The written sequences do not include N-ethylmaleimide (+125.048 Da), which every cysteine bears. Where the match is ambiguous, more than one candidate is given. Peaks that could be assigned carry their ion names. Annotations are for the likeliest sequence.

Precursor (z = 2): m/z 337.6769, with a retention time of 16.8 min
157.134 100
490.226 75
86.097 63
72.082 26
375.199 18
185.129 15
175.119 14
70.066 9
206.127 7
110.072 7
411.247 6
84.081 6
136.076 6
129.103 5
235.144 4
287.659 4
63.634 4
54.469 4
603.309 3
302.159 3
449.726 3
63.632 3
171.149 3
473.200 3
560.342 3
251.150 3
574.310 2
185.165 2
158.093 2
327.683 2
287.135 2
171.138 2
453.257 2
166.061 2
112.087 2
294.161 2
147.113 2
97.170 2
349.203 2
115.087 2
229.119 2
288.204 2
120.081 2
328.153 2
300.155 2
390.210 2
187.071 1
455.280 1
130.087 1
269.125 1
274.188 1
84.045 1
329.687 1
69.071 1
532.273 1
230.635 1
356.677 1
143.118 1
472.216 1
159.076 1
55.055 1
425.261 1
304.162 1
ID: no peptide assigned
Precursor neutral mass: 673.339 Da

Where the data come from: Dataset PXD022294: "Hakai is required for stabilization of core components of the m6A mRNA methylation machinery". Organism: Drosophila melanogaster. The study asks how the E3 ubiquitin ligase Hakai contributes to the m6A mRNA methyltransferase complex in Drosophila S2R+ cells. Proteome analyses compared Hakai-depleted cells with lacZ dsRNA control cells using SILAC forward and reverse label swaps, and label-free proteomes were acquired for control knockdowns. Recorded for this sample: strain: S2R+; material: cells; genotype: control knockdown (lacZ dsRNA). The digestion used trypsin. MS instrument: Q Exactive Plus | fragmentation: HCD.